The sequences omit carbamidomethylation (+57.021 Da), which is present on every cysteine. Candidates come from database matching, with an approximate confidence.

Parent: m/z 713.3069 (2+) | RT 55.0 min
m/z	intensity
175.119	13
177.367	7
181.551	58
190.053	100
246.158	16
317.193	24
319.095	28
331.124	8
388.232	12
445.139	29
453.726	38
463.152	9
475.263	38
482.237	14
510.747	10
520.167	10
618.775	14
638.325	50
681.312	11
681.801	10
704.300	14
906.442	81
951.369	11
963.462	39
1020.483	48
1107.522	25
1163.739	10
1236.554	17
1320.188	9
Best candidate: (ac)-M(ox)ESGGPGNYSAAAR
ID confidence: almost certain, 99%
Modifications: acetylation on the N-terminus and oxidation on M1
Elemental formula: C57H88N18O23S
Calculated mass: 1424.5990 Da
Share of listed intensity explained: 86%
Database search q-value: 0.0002
Protein: Aminopeptidase B (Rnpep, Q8VCT3)
Residues: 1-14
Organism: Mus musculus
Measured neutral mass: 1424.599 Da
Identified fragments:
175.119 → y1
190.053 → b1
246.158 → y2
317.193 → y3
319.095 → b2
331.124 → internal ESGG
388.232 → y4
445.139 → b4-H2O
453.726 → y9^2
463.152 → b4
475.263 → y5
482.237 → y10^2
510.747 → y11^2
520.167 → b5
618.775 → y13^2
638.325 → y6
681.312 → prec-CH4SO^2
704.300 → prec-H2O^2
906.442 → y9
963.462 → y10
1020.483 → y11
1107.522 → y12
1236.554 → y13

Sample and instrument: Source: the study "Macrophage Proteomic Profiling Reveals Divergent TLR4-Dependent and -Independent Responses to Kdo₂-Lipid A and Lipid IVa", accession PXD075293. In terms of species, the sample is from Mus musculus. Immortalized mouse bone-marrow-derived macrophages were stimulated with hexa-acylated Kdo2-lipid A or tetra-acylated lipid IVa extracellularly, by transfection, or by Pam3CSK4 priming followed by transfection (non-canonical inflammasome stimulation), and profiled by label-free proteomics. These runs are a pilot comparing acyloxyacyl hydrolase (AOAH) knockout and wild-type macrophages under double stimulation with Kdo2-lipid A. Proteolysis was carried out with trypsin. Setup: LTQ Orbitrap Elite, HCD.